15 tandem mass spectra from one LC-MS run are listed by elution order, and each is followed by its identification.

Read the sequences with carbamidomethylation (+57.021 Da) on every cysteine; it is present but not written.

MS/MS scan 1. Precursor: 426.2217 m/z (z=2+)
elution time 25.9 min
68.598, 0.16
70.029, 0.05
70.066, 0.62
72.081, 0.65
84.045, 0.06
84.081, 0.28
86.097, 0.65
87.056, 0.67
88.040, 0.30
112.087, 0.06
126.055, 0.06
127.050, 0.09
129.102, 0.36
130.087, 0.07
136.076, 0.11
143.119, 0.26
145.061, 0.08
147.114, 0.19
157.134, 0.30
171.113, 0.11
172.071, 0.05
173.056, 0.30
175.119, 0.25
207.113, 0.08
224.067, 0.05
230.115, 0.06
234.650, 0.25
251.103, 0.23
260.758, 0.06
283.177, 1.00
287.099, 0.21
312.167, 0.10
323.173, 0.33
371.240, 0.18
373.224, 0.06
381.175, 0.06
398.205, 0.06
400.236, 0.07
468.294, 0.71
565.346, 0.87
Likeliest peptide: DGNPPPVR
ID confidence: 99%
Modifications: none
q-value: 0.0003
Fragment ions:
  175.12 y1
  371.24 y3
  468.29 y4
  234.65 y4(2+)
  565.35 y5
  283.18 y5(2+)
  173.06 b2
  287.10 b3
  88.04 a1
  145.06 a2
  172.07 int(GN)
  70.07 immonium P
  72.08 immonium V
  87.06 immonium N
  112.09 immonium R-NH3

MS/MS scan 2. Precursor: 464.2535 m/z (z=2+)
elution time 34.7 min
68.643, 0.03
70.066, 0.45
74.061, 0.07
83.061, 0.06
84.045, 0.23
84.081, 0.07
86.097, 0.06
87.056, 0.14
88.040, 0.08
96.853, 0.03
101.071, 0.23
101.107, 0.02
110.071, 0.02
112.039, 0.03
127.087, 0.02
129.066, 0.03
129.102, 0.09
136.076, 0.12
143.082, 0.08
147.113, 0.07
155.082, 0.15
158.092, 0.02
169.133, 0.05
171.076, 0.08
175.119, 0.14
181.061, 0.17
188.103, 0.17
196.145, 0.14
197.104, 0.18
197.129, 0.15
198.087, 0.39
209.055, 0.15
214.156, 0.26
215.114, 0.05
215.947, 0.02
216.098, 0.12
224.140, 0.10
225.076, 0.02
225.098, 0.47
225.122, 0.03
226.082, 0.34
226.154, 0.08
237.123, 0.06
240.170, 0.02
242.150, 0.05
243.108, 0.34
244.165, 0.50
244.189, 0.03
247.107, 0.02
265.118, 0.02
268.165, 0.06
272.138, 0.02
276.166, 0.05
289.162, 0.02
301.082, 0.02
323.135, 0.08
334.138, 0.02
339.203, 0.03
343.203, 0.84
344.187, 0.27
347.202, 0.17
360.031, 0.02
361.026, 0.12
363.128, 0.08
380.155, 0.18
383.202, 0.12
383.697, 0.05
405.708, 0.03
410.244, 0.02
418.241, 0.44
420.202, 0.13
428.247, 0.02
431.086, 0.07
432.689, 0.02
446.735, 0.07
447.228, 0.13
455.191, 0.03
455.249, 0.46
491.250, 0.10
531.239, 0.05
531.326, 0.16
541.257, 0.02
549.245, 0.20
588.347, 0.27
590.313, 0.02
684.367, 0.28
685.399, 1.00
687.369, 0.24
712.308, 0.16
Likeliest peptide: QNPGLAATR
ID confidence: 99%
Modifications: none
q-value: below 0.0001
Fragment ions:
  175.12 y1
  276.17 y2
  347.20 y3
  418.24 y4
  531.33 y5
  588.35 y6
  685.40 y7
  343.20 y7(2+)
  243.11 b2
  158.09 y1-NH3
  225.10 b2-H2O
  226.08 b2-NH3
  323.14 b3-NH3
  380.16 b4-NH3
  101.07 a1
  215.11 a2
  455.25 precursor-H2O(2+)
  127.09 int(PG-CO)
  143.08 int(AA)
  155.08 int(PG)
  242.15 int(GLA)
  268.17 int(PGL)
  339.20 int(PGLA)
  70.07 immonium P
  74.06 immonium T
  84.05 immonium Q-NH3
  86.10 immonium L/I
  87.06 immonium N

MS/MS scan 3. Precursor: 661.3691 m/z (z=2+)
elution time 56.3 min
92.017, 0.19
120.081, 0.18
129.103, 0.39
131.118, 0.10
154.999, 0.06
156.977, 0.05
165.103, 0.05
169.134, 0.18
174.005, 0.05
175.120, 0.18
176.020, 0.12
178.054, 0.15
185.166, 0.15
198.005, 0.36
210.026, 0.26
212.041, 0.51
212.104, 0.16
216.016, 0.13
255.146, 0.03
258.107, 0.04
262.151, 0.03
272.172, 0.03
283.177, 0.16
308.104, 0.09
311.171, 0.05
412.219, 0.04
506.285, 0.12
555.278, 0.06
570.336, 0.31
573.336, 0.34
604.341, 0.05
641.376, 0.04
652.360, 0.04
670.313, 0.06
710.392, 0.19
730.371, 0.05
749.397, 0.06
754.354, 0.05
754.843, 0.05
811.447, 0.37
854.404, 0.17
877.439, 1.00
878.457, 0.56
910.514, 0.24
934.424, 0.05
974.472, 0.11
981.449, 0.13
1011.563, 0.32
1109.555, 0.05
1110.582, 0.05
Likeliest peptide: GGPVTVTHPSITR
ID confidence: 90%
Modifications: none
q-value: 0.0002
Fragment ions:
  175.12 y1
  573.34 y5
  710.39 y6
  811.45 y7
  910.51 y8
  1011.56 y9
  506.29 y9(2+)
  604.34 y11(2+)
  212.10 b3
  311.17 b4
  412.22 b5
  749.40 b8
  283.18 a4
  652.36 precursor-H2O(2+)

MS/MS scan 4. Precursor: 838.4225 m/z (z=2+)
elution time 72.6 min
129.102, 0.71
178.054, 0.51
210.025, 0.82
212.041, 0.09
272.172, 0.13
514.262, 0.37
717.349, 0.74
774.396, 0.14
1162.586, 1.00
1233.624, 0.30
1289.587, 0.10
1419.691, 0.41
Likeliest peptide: GAKGEAPENTLASFQR
ID confidence: 90%
Modifications: none
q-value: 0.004
Fragment ions:
  1162.59 y10
  1233.62 y11
  1419.69 y13
  774.40 y14(2+)
  514.26 b6

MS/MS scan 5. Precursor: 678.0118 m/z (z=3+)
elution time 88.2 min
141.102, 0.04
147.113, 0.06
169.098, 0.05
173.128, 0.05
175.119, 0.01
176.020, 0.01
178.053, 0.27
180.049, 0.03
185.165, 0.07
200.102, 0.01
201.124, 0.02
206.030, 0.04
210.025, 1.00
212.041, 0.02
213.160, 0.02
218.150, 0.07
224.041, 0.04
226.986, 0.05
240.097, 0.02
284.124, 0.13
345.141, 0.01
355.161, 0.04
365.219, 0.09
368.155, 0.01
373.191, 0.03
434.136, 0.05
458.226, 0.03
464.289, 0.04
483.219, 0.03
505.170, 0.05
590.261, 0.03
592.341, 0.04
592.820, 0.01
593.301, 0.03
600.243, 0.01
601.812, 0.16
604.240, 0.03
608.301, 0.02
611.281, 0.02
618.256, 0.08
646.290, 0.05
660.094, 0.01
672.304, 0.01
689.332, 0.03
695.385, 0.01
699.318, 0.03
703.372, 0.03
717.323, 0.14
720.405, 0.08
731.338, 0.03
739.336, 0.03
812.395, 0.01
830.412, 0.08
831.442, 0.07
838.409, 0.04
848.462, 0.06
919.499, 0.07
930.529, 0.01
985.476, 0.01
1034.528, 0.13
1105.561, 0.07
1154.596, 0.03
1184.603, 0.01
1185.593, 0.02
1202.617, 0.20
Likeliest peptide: IVCSGEALPADAQQQVFAK
ID confidence: 99%
Modifications: only the fixed ones
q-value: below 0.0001
Fragment ions:
  147.11 y1
  218.15 y2
  365.22 y3
  464.29 y4
  592.34 y5
  720.41 y6
  848.46 y7
  919.50 y8
  1034.53 y9
  1105.56 y10
  1202.62 y11
  601.81 y11(2+)
  213.16 b2
  373.19 b3
  646.29 b6
  717.32 b7
  830.41 b8
  201.12 y2-NH3
  703.37 y6-NH3
  831.44 y7-NH3
  1184.60 y11-H2O
  1185.59 y11-NH3
  593.30 y11-NH3(2+)
  699.32 b7-H2O
  812.40 b8-H2O
  185.17 a2
  689.33 a7
  141.10 int(PA-CO)
  169.10 int(PA)
  200.10 int(AQ)
  284.12 int(PAD)
  345.14 int(SGEA)
  355.16 int(PADA)
  434.14 int(CSGE)
  483.22 int(PADAQ)
  611.28 int(PADAQQ)

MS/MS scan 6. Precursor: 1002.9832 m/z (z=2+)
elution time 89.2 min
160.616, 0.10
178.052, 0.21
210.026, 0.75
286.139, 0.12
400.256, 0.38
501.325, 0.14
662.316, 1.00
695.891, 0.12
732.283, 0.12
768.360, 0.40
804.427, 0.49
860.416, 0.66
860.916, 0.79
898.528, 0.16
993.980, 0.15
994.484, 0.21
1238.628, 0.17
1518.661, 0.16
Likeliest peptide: LGDIAPDFEQDSSEGRIR
ID confidence: 90%
Modifications: none
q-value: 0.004
Fragment ions:
  501.33 y4
  804.43 y7
  662.32 y11(2+)
  768.36 y13(2+)
  860.42 y15(2+)
  286.14 b3
  993.98 precursor-H2O(2+)
  732.28 int(PDFEQD)
  860.92 y15(2+) 13C
  994.48 precursor-H2O(2+) 13C

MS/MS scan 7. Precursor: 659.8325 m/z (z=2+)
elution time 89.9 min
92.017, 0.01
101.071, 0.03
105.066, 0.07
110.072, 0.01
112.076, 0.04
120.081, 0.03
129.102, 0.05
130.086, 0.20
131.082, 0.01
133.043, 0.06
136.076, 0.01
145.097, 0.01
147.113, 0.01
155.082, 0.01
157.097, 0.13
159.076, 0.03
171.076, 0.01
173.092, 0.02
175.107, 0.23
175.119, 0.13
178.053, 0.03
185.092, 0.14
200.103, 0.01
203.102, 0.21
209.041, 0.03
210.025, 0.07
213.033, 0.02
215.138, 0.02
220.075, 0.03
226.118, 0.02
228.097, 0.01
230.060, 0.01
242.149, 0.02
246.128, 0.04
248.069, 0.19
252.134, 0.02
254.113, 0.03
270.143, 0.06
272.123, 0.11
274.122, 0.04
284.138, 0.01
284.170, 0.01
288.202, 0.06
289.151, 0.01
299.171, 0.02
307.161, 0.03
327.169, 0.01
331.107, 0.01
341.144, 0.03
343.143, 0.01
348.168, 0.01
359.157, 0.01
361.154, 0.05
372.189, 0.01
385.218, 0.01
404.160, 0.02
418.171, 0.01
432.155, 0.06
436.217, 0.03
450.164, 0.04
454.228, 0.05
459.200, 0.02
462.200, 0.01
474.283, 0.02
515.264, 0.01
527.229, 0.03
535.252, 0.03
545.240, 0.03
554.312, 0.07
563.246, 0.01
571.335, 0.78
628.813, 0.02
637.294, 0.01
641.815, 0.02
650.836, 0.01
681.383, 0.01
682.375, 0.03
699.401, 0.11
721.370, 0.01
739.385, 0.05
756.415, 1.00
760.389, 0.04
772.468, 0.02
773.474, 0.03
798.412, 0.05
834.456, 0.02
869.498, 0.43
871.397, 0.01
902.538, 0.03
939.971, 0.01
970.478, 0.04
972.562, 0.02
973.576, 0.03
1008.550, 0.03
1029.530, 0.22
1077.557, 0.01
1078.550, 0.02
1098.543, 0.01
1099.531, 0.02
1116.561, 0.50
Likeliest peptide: TTSCLGQPWLR
ID confidence: 99%
Modifications: only the fixed ones
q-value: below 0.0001
Fragment ions:
  175.12 y1
  288.20 y2
  474.28 y3
  571.34 y4
  699.40 y5
  756.42 y6
  869.50 y7
  1029.53 y8
  515.26 y8(2+)
  1116.56 y9
  203.10 b2
  450.16 b4
  563.25 b5
  554.31 y4-NH3
  682.38 y5-NH3
  739.39 y6-NH3
  1098.54 y9-H2O
  1099.53 y9-NH3
  185.09 b2-H2O
  272.12 b3-H2O
  432.16 b4-H2O
  545.24 b5-H2O
  175.11 a2
  535.25 a5
  650.84 precursor-H2O(2+)
  220.08 int(SC-CO)
  226.12 int(QP)
  230.06 int(SC-H2O)
  246.13 int(CL-CO)
  248.07 int(SC)
  274.12 int(CL)
  284.14 int(PW)
  299.17 int(LGQ)
  343.14 int(SCL-H2O)
  361.15 int(SCL)
  459.20 int(CLGQ)
  462.20 int(TSCL)
  101.07 immonium Q
  133.04 immonium C(cam)

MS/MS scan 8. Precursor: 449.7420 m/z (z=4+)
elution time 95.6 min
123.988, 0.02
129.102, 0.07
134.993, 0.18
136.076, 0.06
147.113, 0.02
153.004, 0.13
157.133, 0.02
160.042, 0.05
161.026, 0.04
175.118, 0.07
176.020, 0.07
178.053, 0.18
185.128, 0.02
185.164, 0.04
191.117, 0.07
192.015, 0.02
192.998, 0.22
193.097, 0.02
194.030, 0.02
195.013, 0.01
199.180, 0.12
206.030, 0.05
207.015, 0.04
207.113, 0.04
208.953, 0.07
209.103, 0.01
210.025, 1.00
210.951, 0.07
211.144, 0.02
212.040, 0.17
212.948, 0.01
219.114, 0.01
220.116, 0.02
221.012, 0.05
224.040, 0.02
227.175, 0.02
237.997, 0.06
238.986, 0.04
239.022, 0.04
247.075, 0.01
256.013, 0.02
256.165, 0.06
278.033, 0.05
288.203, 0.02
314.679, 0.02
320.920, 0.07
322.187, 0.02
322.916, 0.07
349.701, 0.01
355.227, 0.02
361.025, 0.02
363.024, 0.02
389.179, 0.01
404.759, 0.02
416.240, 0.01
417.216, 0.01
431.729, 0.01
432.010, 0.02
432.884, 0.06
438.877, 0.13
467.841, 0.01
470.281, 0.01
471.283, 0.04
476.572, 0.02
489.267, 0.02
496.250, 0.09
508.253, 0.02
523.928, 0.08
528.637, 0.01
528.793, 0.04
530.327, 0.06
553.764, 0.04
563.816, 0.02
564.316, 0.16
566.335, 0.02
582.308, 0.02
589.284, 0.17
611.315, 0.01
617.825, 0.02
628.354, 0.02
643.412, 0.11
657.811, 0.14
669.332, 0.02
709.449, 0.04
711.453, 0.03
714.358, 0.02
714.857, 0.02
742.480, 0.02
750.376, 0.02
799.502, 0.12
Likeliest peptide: LLAALHADEAYPAERR
ID confidence: 99%
Modifications: none
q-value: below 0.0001
Fragment ions:
  175.12 y1
  628.35 y5
  314.68 y5(2+)
  431.73 y7(2+)
  496.25 y8(2+)
  553.76 y9(2+)
  589.28 y10(2+)
  657.81 y11(2+)
  438.88 y11(3+)
  714.36 y12(2+)
  476.57 y12(3+)
  523.93 y14(3+)
  227.18 b2
  199.18 a2
  136.08 immonium Y
  714.86 y12(2+) 13C

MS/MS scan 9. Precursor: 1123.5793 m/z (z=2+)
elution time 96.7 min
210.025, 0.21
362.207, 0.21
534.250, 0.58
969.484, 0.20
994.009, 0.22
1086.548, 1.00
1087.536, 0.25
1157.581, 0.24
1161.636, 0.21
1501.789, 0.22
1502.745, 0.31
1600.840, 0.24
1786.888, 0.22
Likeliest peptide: FITVANVESKAPENIVSGNEK
ID confidence: 90%
Modifications: none
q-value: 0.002
Fragment ions:
  534.25 y5
  1086.55 y10
  1157.58 y11
  1600.84 y15
  362.21 b3

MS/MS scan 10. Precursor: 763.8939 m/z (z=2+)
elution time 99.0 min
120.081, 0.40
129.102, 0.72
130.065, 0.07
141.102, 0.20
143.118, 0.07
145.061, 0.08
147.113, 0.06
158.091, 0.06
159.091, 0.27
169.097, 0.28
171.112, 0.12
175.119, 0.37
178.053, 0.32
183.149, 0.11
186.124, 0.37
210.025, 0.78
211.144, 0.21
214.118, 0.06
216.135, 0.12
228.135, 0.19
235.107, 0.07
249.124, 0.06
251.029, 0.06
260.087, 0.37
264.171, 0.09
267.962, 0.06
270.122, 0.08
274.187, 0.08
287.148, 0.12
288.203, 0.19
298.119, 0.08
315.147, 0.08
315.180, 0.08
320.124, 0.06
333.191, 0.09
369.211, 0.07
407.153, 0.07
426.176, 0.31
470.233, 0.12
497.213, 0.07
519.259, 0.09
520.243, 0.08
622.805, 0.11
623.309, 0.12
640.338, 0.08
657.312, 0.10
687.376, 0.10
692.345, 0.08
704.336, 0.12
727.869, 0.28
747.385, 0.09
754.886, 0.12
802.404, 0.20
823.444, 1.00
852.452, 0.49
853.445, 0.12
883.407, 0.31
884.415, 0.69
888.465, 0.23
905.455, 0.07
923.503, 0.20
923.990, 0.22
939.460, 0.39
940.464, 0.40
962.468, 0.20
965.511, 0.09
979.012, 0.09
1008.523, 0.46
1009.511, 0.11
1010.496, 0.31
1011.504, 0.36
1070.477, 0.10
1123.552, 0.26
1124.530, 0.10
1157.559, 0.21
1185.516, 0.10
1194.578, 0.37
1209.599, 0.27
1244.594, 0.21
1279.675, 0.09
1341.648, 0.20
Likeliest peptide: GKFADGQPAYGIFR
ID confidence: 90%
Modifications: none
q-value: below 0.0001
Fragment ions:
  175.12 y1
  823.44 y7
  1008.52 y9
  1123.55 y10
  1194.58 y11
  1341.65 y12
  186.12 b2
  333.19 b3
  519.26 b5
  704.34 b7
  158.09 y1-NH3
  169.10 b2-NH3
  315.18 b3-H2O
  754.89 precursor-H2O(2+)
  120.08 immonium F

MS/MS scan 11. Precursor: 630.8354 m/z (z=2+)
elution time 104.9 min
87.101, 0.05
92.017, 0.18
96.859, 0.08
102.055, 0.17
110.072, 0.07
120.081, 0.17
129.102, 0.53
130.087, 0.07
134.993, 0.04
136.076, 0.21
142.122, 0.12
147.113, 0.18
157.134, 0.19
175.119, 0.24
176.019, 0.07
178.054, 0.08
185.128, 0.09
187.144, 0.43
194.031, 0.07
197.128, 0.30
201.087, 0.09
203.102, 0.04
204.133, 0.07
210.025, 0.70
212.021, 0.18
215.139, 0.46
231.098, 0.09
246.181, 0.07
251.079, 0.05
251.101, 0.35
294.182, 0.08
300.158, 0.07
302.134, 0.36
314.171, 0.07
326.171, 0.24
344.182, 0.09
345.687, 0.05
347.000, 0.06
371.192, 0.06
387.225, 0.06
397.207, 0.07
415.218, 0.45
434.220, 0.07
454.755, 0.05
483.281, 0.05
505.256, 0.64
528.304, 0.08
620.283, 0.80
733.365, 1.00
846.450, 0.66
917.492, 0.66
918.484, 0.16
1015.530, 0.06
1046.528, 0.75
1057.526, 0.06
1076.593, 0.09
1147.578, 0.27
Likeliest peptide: ITEALLDAMAGR
ID confidence: 99%
Modifications: none
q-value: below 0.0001
Fragment ions:
  175.12 y1
  434.22 y4
  505.26 y5
  620.28 y6
  733.37 y7
  846.45 y8
  917.49 y9
  1046.53 y10
  1147.58 y11
  215.14 b2
  344.18 b3
  415.22 b4
  528.30 b5
  302.13 y6-NH3(2+)
  197.13 b2-H2O
  326.17 b3-H2O
  397.21 b4-H2O
  187.14 a2
  387.23 a4
  157.13 int(AL-CO)
  185.13 int(AL)
  201.09 int(EA)
  203.10 int(TE-CO)
  231.10 int(TE)
  300.16 int(LDA)
  314.17 int(EAL)
  102.06 immonium E

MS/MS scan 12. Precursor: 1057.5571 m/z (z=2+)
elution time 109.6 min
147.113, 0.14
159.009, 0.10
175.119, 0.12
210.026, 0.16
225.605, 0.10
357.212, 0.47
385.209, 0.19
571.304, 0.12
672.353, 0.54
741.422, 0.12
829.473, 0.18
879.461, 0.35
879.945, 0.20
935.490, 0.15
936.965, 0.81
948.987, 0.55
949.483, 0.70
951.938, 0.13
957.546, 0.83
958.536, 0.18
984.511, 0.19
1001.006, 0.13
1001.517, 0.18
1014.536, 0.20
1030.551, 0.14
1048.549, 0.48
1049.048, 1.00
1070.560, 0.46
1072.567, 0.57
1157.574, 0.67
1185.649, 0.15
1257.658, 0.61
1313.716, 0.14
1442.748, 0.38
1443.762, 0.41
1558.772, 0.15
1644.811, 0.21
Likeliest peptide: IKDLSDEQIDQLRNEVAK
ID confidence: 99%
Modifications: none
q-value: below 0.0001
Fragment ions:
  147.11 y1
  829.47 y7
  957.55 y8
  1072.57 y9
  1185.65 y10
  1313.72 y11
  1442.75 y12
  1644.81 y14
  879.46 y15(2+)
  936.97 y16(2+)
  1001.01 y17(2+)
  357.21 b3
  672.35 b6
  1157.57 b10
  948.99 b16(2+)
  984.51 b17(2+)
  1048.55 precursor-H2O(2+)
  1049.05 precursor-NH3(2+)
  949.48 b16(2+) 13C
  1443.76 y12 13C

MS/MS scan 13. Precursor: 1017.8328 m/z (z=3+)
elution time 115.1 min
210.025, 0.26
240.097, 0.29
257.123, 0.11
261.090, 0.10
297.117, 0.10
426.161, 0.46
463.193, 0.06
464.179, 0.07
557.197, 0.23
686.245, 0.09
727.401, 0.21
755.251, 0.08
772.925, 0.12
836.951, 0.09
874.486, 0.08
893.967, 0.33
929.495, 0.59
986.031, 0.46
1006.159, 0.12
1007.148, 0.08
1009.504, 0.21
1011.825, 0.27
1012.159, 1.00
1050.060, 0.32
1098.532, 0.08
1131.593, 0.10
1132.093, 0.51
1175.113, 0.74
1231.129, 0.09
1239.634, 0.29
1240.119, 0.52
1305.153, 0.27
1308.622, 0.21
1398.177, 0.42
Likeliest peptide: QQGEMESYQLANQACILRPSMTGVLAR
ID confidence: 90%
Modifications: only the fixed ones
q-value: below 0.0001
Fragment ions:
  772.93 y14(2+)
  836.95 y15(2+)
  893.97 y16(2+)
  929.50 y17(2+)
  986.03 y18(2+)
  1050.06 y19(2+)
  1131.59 y20(2+)
  1175.11 y21(2+)
  1239.63 y22(2+)
  1305.15 y23(2+)
  1398.18 y25(2+)
  257.12 b2
  1231.13 y22-NH3(2+)
  240.10 b2-NH3
  297.12 b3-NH3
  426.16 b4-NH3
  557.20 b5-NH3
  686.25 b6-NH3
  1011.83 precursor-H2O(3+)
  1012.16 precursor-NH3(3+)
  261.09 int(EM)

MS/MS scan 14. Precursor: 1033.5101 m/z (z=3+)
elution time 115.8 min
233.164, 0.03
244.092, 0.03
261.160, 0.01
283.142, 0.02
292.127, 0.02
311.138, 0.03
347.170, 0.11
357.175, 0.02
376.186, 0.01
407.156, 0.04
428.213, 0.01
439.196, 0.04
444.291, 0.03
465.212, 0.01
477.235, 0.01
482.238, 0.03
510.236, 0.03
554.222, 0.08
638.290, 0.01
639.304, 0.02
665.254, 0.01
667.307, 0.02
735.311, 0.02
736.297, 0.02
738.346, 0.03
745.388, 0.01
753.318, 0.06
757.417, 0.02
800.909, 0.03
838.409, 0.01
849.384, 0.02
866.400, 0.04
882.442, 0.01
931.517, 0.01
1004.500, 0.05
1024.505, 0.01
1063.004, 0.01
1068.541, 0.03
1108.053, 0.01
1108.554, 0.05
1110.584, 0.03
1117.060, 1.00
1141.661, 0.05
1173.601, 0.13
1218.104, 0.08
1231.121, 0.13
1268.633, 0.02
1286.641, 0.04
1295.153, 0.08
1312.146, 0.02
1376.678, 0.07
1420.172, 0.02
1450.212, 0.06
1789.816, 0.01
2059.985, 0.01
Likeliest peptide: AQFYQDIPAGPFYGYNRPGAQPSEGIVR
ID confidence: 90%
Modifications: none
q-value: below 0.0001
Fragment ions:
  444.29 y4
  757.42 y7
  1110.58 y11
  800.91 y15(2+)
  882.44 y16(2+)
  1004.50 y18(2+)
  1068.54 y20(2+)
  1117.06 y21(2+)
  1173.60 y22(2+)
  1231.12 y23(2+)
  1295.15 y24(2+)
  1376.68 y25(2+)
  1450.21 y26(2+)
  347.17 b3
  510.24 b4
  638.29 b5
  753.32 b6
  866.40 b7
  1024.51 y19-NH3(2+)
  1108.05 y21-H2O(2+)
  1108.55 y21-NH3(2+)
  1286.64 y24-NH3(2+)
  735.31 b6-H2O
  736.30 b6-NH3
  849.38 b7-NH3
  1063.00 b19-H2O(2+)
  482.24 a4
  838.41 a7
  244.09 int(QD)
  283.14 int(FY-CO)
  292.13 int(YQ)
  311.14 int(FY)
  357.18 int(QDI)
  407.16 int(YQD)
  439.20 int(QFY)
  465.21 int(GPFY)
  554.22 int(FYQD)

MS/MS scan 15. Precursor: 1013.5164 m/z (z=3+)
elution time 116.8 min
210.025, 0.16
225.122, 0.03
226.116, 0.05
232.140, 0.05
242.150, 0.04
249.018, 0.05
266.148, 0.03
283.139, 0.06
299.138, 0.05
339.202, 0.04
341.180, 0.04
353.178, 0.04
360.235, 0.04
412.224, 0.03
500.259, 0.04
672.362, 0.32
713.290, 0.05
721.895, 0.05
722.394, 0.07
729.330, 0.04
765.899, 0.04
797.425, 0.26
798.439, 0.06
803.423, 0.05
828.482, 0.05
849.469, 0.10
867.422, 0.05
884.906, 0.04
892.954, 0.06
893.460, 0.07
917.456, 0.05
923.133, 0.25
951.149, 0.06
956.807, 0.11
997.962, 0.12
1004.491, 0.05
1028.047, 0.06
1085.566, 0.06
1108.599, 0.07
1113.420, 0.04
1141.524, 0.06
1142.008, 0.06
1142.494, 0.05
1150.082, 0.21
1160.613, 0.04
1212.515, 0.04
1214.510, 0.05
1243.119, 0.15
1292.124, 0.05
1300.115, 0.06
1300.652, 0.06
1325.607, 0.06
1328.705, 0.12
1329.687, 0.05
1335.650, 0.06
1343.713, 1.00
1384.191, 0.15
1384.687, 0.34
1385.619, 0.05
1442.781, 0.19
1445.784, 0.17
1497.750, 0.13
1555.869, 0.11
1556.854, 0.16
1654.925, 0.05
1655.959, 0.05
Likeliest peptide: VATPANWEDGDEVVIVPSLKDEEEIKR
ID confidence: 90%
Modifications: none
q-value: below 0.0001
Fragment ions:
  803.42 y6
  1343.71 y11
  672.36 y11(2+)
  1442.78 y12
  721.90 y12(2+)
  1555.87 y13
  1654.93 y14
  1028.05 y18(2+)
  1085.57 y19(2+)
  1150.08 y20(2+)
  1243.12 y21(2+)
  1335.65 y23(2+)
  1384.19 y24(2+)
  923.13 y24(3+)
  956.81 y25(3+)
  283.14 int(PAN)
  341.18 int(ATPA)
  713.29 int(PANWED)
  722.39 y12(2+) 13C
  1384.69 y24(2+) 13C

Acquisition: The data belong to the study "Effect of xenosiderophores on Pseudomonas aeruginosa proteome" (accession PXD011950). The sample was prepared from Pseudomonas aeruginosa PAO1. Sample details: strain: PAO1; material: cell lysate; medium: iron-starvation medium. Enzyme used for proteolysis: trypsin. The instrument in this experiment was Q Exactive.